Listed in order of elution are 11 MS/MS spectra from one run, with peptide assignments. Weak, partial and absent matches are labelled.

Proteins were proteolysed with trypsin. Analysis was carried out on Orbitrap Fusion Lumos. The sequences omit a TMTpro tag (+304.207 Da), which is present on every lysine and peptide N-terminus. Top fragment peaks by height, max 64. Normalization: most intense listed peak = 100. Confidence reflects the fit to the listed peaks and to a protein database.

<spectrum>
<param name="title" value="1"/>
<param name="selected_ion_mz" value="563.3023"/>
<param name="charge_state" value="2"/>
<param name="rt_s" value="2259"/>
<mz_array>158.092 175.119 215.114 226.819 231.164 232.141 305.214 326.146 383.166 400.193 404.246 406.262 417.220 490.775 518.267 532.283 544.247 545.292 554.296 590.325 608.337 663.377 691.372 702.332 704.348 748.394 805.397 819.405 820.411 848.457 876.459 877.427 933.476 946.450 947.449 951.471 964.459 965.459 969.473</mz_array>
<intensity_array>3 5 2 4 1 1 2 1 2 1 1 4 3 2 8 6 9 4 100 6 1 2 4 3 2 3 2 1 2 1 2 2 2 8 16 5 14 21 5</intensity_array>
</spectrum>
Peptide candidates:
1. TW(ox)TGQGR, probability 75%
Fragment annotation:
y1 +R: 175.119
y2 +G: 232.141
y4 +GQ: 417.220
y5 +T: 518.267
b1 +T: 406.262
b2 +W(ox): 608.337
y1-NH3: 158.092
y2-NH3: 215.114
y4-NH3: 400.193
y6-H2O: 702.332
b2-H2O: 590.325
b3-H2O: 691.372
b4-H2O: 748.394
b5-H2O: 876.459
b6-H2O: 933.476
prec-H2O++: 554.296
whole tag: 305.214

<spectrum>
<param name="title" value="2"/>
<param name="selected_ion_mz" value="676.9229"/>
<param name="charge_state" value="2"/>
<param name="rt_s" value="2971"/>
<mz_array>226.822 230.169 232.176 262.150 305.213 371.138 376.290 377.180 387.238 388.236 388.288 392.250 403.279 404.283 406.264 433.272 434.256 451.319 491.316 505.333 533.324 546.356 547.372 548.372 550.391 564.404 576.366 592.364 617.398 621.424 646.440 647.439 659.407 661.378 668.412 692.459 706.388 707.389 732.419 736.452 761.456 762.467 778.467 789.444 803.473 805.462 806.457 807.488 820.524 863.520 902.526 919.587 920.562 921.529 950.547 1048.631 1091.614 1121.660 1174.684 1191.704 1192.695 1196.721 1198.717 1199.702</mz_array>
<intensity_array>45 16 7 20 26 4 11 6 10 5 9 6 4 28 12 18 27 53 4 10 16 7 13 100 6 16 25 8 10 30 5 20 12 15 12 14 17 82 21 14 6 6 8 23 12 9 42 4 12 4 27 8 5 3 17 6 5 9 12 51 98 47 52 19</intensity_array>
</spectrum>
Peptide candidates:
1. QLAN(deam)AVK, probability 55%
2. VVNDGIK, probability 25%
3. QLAGDIK, probability 20%
The evidence is split between these peptides.
Fragment annotation (first sequence):
y1 +K: 451.319
y2 +V: 550.391
y3 +A: 621.424
y4 +N(deam): 736.452
y5 +A: 807.488
b1 +Q: 433.272
b2 +L: 546.356
b3 +A: 617.398
b4 +N(deam): 732.419
b6 +AV: 902.526
prec-NH3++: 668.412
whole tag: 305.213

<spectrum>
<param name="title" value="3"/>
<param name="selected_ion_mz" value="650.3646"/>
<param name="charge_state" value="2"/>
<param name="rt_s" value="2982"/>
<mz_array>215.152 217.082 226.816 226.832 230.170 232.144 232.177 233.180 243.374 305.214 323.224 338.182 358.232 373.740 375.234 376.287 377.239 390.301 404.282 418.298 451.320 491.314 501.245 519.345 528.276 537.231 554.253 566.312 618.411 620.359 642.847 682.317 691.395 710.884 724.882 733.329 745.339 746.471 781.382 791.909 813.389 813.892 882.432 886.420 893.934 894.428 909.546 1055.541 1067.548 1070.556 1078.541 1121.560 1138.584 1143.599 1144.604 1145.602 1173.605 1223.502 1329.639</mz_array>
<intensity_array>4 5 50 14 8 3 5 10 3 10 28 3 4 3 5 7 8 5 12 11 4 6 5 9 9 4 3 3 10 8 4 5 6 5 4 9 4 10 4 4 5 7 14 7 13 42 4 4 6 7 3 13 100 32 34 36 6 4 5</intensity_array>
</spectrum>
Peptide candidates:
1. ITVQYSQ(deam)R, probability 75%
Fragment annotation:
y4: 554.253
y5 +Q: 682.317
y6 +V: 781.382
y7 +T: 882.432
b1 +I: 418.298
b2 +T: 519.345
b3 +V: 618.411
b4 +Q: 746.471
b5 +Y: 909.546
y4-NH3: 537.231
a1: 390.301
whole tag: 305.214

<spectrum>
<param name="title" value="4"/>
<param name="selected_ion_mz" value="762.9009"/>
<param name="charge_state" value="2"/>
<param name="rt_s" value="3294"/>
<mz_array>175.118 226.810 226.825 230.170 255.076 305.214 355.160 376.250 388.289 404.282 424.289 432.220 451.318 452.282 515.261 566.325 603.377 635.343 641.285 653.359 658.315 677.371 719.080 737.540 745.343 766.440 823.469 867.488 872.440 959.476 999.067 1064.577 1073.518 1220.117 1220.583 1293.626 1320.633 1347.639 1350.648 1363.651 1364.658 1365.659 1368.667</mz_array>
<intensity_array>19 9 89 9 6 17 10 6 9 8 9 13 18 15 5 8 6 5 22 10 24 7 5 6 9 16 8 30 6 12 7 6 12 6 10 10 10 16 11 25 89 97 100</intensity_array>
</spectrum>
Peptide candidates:
1. FNSLTPEQQ(deam)R, probability 60%
2. FNSLTPEQ(deam)QR, probability 35%
The fragments leave the site open.
Fragment annotation (first sequence):
y1 +R: 175.118
y3 +QQ(deam): 432.220
y5 +PE: 658.315
y7 +LT: 872.440
y8 +S: 959.476
y9 +N: 1073.518
b1 +F: 452.282
b2 +N: 566.325
b3 +S: 653.359
b4 +L: 766.440
b5 +T: 867.488
y5-NH3: 641.285
b3-H2O: 635.343
a1: 424.289
int PEQ: 355.160
whole tag: 305.214

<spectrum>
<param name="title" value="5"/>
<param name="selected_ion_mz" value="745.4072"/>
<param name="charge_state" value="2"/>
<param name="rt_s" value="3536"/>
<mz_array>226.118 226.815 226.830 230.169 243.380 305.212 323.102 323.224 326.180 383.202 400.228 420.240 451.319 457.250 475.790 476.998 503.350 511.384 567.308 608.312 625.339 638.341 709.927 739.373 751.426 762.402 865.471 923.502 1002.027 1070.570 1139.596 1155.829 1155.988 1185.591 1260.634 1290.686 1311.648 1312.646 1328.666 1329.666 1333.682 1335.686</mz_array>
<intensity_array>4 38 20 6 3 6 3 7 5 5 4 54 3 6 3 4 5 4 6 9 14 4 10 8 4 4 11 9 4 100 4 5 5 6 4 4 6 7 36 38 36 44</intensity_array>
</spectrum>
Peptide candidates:
1. N(deam)FALNPAGGPAR, probability 99%
Molecular formula: C60[13C]7H105N17[15N]2O19; Precursor mass error: -0.8 ppm; Protein's organism: Bdellovibrio bacteriovorus; Order taken from the database: P6-A7, G9-R12
Fragment annotation:
y4: 400.228
y5 +G: 457.250
y7 +PA: 625.339
y10 +ALN: 923.502
y11 +F: 1070.570
b1 +N(deam): 420.240
b2 +F: 567.308
b3 +A: 638.341
b4 +L: 751.426
b5 +N: 865.471
y3-NH3: 326.180
y4-NH3: 383.202
y7-NH3: 608.312
int PAG: 226.118
whole tag: 305.212

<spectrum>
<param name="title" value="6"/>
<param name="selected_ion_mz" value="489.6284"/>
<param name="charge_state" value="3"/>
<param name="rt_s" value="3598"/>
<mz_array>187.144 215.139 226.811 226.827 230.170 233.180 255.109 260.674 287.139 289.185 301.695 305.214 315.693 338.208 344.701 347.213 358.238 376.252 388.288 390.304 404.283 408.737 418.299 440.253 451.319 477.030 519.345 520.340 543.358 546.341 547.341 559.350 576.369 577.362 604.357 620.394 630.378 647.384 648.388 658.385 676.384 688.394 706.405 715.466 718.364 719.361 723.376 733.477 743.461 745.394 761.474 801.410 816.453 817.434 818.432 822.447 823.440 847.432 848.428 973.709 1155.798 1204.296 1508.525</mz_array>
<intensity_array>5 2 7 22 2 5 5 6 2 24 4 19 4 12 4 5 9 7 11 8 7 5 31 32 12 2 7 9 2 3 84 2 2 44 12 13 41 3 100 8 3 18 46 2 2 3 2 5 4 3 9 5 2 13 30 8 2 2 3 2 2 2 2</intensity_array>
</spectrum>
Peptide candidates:
1. LETIEGS(-h2o)K, probability 90%
Molecular formula: C53[13C]14H113N11[15N]4O20; Precursor mass error: -0.3 ppm; Order taken from the database: none
Fragment annotation:
y1 +K: 451.319
y2 +S(-h2o): 520.340
y2++: 260.674
y3 +G: 577.362
y3++: 289.185
y4 +E: 706.405
b1 +L: 418.299
b2 +E: 547.341
b3 +T: 648.388
b4 +I: 761.474
y3-H2O: 559.350
y4-H2O: 688.394
y4-H2O++: 344.701
b3-H2O: 630.378
b4-H2O: 743.461
a1: 390.304
a2: 519.345
a3: 620.394
a4: 733.477
int TI-CO: 187.144
int TI: 215.139
whole tag: 305.214

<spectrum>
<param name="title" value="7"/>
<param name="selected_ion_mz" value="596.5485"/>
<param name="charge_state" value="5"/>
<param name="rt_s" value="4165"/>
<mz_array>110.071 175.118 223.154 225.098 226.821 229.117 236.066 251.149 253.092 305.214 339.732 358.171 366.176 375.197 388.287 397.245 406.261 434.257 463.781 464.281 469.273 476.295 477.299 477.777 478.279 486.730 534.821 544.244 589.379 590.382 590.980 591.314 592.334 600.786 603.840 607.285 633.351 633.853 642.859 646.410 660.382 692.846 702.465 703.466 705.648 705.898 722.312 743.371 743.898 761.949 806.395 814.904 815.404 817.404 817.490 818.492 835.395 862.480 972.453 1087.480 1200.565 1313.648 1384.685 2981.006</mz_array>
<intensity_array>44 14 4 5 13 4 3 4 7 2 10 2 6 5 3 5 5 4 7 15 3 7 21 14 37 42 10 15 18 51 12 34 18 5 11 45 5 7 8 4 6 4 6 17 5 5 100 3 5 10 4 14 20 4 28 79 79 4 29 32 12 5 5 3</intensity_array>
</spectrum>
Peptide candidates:
1. EIVSELDKHIIGQDN(deam)AKR, probability 65%
Fragment annotation:
y1 +R: 175.118
y3++ +AK: 339.732
y3+++: 226.821
y4++ +N(deam): 397.245
y8++: 603.840
y9++ +I: 660.382
b1 +E: 434.257
b3 +IV: 646.410
b5 +SE: 862.480
b8++ +LDK: 761.949
a1: 406.261
imm. H: 110.071
whole tag: 305.214

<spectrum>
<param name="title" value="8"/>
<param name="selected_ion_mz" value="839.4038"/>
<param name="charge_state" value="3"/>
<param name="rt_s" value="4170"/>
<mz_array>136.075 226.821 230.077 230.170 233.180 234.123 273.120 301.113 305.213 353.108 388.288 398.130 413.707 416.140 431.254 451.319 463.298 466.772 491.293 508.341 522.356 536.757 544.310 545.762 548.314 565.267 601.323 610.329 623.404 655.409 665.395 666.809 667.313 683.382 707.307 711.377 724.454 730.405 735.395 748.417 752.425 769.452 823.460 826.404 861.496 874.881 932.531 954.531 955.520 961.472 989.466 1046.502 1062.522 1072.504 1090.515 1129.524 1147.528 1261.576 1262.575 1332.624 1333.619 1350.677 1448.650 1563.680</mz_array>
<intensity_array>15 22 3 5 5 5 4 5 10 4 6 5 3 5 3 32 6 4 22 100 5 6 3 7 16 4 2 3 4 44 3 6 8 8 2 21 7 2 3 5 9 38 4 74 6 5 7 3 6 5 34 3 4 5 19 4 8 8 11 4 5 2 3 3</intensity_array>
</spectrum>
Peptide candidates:
1. WGYDYTGNADN(deam)NANFGK, probability 60%
2. WGYDYTGNADNN(deam)ANFGK, probability 30%
3. WGYDYTGN(deam)ADNNANFGK, probability 5%
The fragments leave the site open.
Fragment annotation (first sequence):
y1 +K: 451.319
y2 +G: 508.341
y3 +F: 655.409
y4 +N: 769.452
y6 +NA: 954.531
b1 +W: 491.293
b2 +G: 548.314
b3 +Y: 711.377
b4 +D: 826.404
b5 +Y: 989.466
b6 +T: 1090.515
b7 +G: 1147.528
b8 +N: 1261.576
b9 +A: 1332.624
y4-NH3: 752.425
y5-NH3: 823.460
b6-H2O: 1072.504
b7-H2O: 1129.524
a1: 463.298
a3: 683.382
a5: 961.472
a6: 1062.522
int N(deam)N: 230.077
int TGN: 273.120
int NAD: 301.113
int NADN(deam): 416.140
imm. Y: 136.075
whole tag: 305.213
b8 isotope: 1262.575
b9 isotope: 1333.619

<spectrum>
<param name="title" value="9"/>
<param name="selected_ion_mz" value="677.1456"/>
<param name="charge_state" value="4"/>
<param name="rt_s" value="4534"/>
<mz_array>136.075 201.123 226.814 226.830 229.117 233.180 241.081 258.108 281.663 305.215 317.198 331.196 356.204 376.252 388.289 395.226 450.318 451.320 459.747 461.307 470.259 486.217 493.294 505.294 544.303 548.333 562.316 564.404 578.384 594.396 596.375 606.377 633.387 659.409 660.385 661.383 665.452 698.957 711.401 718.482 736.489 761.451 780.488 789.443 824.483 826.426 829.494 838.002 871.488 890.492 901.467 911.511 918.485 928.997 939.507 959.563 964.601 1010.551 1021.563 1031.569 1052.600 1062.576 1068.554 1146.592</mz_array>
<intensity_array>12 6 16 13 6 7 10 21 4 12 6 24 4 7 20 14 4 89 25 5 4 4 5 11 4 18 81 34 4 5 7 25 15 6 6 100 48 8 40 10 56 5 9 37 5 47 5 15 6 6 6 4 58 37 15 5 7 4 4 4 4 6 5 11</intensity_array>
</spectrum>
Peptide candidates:
1. AEGVQEIDYKDIATLK, probability 99%
Molecular formula: C103[13C]21H204N22[15N]6O37; Precursor mass error: +2.4 ppm; Order taken from the database: none
Fragment annotation:
y1 +K: 451.320
y2 +L: 564.404
y3 +T: 665.452
y4 +A: 736.489
y6 +DI: 964.601
y7++ +K: 698.957
y8++ +Y: 780.488
y9++ +D: 838.002
b1 +A: 376.252
b2 +E: 505.294
b3 +G: 562.316
b4 +V: 661.383
b5 +Q: 789.443
b6 +E: 918.485
b7 +I: 1031.569
b8 +D: 1146.592
b10++ +YK: 871.488
b11++ +D: 928.997
y4-H2O: 718.482
y9-NH3++: 829.494
b3-H2O: 544.303
b6-NH3: 901.467
b14-H2O++: 1062.576
a4: 633.387
a5: 761.451
a6: 890.492
int ID-CO: 201.123
int ID: 229.117
int QE: 258.108
int VQEI: 470.259
int QEID: 486.217
int KD: 548.333
int YK: 596.375
int DYK: 711.401
int IDYK: 824.483
int DYKD: 826.426
imm. Y: 136.075
whole tag: 305.215

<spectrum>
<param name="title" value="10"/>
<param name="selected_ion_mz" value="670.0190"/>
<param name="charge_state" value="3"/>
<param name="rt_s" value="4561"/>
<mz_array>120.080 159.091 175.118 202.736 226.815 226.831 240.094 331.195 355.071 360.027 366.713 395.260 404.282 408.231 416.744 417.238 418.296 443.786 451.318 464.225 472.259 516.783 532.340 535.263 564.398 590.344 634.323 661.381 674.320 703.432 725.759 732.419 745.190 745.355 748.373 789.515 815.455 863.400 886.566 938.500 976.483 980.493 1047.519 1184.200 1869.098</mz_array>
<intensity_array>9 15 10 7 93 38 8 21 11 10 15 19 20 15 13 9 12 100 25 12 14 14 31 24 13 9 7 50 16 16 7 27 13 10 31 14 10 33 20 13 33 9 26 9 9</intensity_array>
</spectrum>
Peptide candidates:
1. VQEATQAIN(deam)NVAGTMR, probability 98%
Molecular formula: C77[13C]7H143N23[15N]2O29S; Precursor mass error: -1.4 ppm; Protein's organism: Bdellovibrio bacteriovorus; Order taken from the database: T5-Q6, N10-V11, G13-M15
Fragment annotation:
y1 +R: 175.118
y4 +GTM: 464.225
y5 +A: 535.263
y7 +NV: 748.373
y8 +N(deam): 863.400
y9 +I: 976.483
y10 +A: 1047.519
b1 +V: 404.282
b2 +Q: 532.340
b3 +E: 661.381
b4 +A: 732.419
b5-H2O: 815.455

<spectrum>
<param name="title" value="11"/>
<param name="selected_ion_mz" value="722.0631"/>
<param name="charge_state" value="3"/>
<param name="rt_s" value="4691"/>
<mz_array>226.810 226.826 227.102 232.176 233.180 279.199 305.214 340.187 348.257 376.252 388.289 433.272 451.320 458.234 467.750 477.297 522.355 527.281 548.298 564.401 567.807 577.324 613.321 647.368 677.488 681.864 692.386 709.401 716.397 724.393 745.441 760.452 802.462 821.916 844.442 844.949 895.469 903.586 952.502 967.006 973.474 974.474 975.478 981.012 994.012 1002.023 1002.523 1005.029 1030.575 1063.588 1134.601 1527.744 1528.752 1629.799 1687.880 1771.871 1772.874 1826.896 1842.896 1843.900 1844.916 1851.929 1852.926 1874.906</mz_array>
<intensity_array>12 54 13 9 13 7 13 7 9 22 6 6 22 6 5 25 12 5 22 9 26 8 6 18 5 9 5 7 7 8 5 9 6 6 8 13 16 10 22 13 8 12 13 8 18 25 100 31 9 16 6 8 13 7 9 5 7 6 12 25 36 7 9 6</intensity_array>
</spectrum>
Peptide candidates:
1. ATPVELDFSQVEKA, carrying a sodium ion in place of a proton (+21.982 Da) at an undetermined site, probability 40%
Fragment annotation:
y2 +KA: 522.355
y7: 1134.601
y7++: 567.807
y9++ +LD: 681.864
y12 +PVE: 1687.880
y12++: 844.442
b1 +A: 376.252
b2 +T: 477.297
b5 +PVE: 802.462
b7 +LD: 1030.575
a1: 348.257
whole tag: 305.214
y12++ isotope: 844.949